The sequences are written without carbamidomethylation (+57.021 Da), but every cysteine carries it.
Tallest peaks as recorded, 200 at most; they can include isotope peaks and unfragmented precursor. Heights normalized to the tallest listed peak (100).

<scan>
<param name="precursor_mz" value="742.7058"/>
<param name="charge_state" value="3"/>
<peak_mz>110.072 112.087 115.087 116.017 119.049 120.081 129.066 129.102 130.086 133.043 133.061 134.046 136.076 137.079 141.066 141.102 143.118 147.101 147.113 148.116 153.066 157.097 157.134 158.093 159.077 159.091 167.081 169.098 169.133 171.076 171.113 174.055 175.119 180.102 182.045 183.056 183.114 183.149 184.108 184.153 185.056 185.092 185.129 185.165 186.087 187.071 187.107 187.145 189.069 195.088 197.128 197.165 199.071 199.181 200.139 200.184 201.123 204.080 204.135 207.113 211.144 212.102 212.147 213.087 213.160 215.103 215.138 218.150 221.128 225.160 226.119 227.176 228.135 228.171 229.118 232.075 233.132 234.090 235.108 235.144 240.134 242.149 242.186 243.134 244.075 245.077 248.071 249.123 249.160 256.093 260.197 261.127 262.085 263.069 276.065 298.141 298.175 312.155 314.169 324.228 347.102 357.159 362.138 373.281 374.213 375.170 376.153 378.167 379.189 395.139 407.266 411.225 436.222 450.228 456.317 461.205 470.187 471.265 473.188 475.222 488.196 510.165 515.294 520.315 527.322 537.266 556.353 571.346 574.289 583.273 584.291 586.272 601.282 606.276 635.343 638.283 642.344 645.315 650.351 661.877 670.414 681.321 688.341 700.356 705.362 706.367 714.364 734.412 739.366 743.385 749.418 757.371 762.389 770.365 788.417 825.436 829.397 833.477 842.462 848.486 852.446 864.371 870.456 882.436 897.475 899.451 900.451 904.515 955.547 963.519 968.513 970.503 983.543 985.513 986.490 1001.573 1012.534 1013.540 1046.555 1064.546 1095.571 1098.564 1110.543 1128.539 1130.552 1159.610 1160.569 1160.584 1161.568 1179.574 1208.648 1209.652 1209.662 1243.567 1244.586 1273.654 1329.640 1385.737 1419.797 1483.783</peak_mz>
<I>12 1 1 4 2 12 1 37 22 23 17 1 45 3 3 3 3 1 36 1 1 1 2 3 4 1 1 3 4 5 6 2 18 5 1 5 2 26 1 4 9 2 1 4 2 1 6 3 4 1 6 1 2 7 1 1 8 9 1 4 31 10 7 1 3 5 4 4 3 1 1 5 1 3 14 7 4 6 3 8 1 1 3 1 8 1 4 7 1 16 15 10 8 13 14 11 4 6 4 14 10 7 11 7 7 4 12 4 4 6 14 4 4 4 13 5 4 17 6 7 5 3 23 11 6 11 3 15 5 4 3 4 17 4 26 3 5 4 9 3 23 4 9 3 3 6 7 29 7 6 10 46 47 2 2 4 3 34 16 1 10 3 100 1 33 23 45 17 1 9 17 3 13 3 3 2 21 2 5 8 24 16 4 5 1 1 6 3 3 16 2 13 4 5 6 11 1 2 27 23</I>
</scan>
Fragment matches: 129.102 -> y1-H2O, 130.086 -> y1-NH3, 133.043 -> imm(C(cam)), 134.046 -> imm(C(cam))+i, 136.076 -> imm(Y), 137.079 -> imm(Y)+i, 143.118 -> a2, 147.113 -> y1, 148.116 -> y1+i, 171.113 -> b2, 187.145 -> y3²⁺, 242.186 -> a3, 260.197 -> y2, 347.102 -> internal-DCA, 362.138 -> internal-VDM(+15.99), 373.281 -> y3, 374.213 -> internal-M(+15.99)LL, 376.153 -> internal-DM(+15.99)L, 378.167 -> internal-YVD, 379.189 -> b7²⁺, 395.139 -> internal-CAY, 456.317 -> y4-CH4SO, 473.188 -> internal-EDDL, 475.222 -> internal-VDM(+15.99)L, 488.196 -> internal-KEDD, 510.165 -> internal-DCAY, 520.315 -> y4, 527.322 -> b5, 571.346 -> y5-CH4SO, 635.343 -> y5, 642.344 -> b6, 670.414 -> y6-CH4SO, 734.412 -> y6, 739.366 -> b7-H2O, 757.371 -> b7, 833.477 -> y7-CH4SO, 842.462 -> a8, 852.446 -> b8-H2O, 870.456 -> b8, 897.475 -> y7, 904.515 -> y8-CH4SO, 955.547 -> a9, 968.513 -> y8, 983.543 -> b9, 1064.546 -> y9-CH4SO, 1098.564 -> b10, 1110.543 -> y9-H2O, 1128.539 -> y9, 1179.574 -> y10-CH4SO, 1243.567 -> y10, 1329.640 -> b12
Ranking:
1. LGVKEDDLIDCAYVDM(+15.99)LLK (0.99)
Modifications: oxidation on M16
Formula: C97H160N22O33S2
Calculated mass: 2225.0960 Da
Precursor mass error: -0.2 ppm
Bonds covered: 15 of 18

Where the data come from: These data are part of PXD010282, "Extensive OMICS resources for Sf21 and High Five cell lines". Species listed for the study: Spodoptera frugiperda and Trichoplusia ni. Recorded for this sample: strain: Sf21; material: cells; extract: tryptic peptides, high pH reversed-phase prefractionated; method: MaxQuant Andromeda peak list, HCD FTMS. For digestion, trypsin was used. Note that fragments of known charge are reported as if singly charged.